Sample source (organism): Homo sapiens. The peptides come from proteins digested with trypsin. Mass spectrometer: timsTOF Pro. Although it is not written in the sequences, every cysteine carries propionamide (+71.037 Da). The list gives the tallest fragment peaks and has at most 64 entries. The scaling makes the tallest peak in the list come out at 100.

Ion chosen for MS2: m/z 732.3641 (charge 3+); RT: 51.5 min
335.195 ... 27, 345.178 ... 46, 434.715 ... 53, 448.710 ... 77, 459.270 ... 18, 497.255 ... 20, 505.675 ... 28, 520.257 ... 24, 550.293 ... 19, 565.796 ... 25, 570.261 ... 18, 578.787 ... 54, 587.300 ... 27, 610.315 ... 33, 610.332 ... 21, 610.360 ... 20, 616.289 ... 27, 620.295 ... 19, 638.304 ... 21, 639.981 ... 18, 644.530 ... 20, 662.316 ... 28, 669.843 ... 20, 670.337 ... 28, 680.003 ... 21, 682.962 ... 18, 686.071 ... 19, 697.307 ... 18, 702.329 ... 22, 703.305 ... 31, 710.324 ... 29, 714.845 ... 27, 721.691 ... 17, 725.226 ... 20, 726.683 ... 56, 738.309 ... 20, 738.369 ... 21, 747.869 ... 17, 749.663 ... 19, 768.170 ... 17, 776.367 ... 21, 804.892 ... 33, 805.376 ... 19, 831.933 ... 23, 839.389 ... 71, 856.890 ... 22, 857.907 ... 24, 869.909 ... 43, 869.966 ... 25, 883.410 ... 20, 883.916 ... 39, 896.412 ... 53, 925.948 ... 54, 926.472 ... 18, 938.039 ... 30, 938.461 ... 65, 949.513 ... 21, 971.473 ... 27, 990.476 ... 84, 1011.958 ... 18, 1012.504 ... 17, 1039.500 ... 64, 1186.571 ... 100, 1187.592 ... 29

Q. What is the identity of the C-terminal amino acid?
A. K, that is, lysine.

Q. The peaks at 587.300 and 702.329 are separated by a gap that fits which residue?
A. The peaks are 115.029 apart, matching asparagine (N) with deamidation with residue mass 115.027.

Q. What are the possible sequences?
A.
1. SKEIEN(+0.98)GHIFTVNDQFTSK: fairly confident

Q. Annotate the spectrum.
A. 335.195 y3 | 610.315 y5 | 839.389 y7 | 938.461 y8 | 1039.500 y9 | 520.257 y9 2+ | 1186.571 y10 | 804.892 y14 2+ | 925.948 y16 2+ | 990.476 y17 2+ | 345.178 b3 | 587.300 b5 | 702.329 b6 | 896.412 b8 | 448.710 b8 2+ | 578.787 b10 2+ | 738.369 y13-H2O 2+ | 570.261 b10-NH3 2+ | 620.295 b11-H2O 2+ | 669.843 b12-H2O 2+ | 670.337 b12-NH3 2+ | 726.683 precursor-NH3 3+